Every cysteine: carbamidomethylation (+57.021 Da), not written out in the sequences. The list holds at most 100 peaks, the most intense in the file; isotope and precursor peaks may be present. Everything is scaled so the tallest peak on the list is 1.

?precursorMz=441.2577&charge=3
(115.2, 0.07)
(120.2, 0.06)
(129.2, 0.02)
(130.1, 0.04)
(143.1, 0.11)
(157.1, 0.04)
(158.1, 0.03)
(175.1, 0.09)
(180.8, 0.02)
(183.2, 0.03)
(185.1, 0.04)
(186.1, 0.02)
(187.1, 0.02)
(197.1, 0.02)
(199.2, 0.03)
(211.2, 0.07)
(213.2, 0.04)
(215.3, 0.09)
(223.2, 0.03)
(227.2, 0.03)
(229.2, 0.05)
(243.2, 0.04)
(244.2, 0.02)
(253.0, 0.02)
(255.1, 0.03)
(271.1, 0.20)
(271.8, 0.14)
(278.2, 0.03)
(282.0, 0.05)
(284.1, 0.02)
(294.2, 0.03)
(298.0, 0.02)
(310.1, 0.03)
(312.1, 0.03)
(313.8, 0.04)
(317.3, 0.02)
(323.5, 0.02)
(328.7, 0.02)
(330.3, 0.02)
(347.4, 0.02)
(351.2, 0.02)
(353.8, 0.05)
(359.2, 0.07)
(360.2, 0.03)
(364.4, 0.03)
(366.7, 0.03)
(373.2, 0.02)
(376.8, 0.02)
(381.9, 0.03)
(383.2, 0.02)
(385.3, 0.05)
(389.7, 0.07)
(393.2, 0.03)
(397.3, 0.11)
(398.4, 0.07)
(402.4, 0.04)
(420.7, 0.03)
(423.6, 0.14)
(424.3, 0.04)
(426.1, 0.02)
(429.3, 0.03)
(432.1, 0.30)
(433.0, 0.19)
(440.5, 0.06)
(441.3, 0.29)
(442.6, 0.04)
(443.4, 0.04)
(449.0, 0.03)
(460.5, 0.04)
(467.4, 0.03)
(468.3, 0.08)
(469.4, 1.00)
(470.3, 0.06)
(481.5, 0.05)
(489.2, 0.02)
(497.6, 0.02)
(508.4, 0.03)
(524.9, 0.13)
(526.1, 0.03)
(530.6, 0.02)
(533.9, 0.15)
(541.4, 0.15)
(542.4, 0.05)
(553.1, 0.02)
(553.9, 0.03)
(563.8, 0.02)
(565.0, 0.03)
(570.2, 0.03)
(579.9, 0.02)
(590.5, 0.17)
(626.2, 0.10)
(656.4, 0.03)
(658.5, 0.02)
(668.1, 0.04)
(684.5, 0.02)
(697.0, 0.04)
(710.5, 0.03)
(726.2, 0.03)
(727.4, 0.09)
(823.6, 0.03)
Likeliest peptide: AALEPLADLRPR
Confidence in the match: confident
Molecular formula: C58H100N18O17; Calculated mass: 1320.7514 Da; Matched intensity: 37%; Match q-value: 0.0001; Observed mass: 1320.751 Da; Order taken from the database: P5-L6, L9-P11
Matched peaks: 469.4: y8++, 271.1: y4++, 590.5: y10++, 533.9: y9++, 541.4: y4, 524.9: y9-H2O++, 143.1: b2, 626.2: y11++, 727.4: y6, 175.1: y1, 385.3: b4, 542.4: y4 isotope, 656.4: y5

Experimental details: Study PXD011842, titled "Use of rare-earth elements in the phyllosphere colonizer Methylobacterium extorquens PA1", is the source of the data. This one is from Methylorubrum extorquens PA1. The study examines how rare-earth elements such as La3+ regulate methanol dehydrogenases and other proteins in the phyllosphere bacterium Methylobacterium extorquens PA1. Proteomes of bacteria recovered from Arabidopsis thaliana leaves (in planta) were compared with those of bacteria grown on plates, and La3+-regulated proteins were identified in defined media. The sample: strain: PA1; material: bacterial cells; setting: in planta (Arabidopsis thaliana phyllosphere). The digesting enzyme was trypsin. How were the spectra acquired? On Orbitrap Fusion, using HCD. Low-resolution MS/MS; allow 0.5 m/z on fragment masses.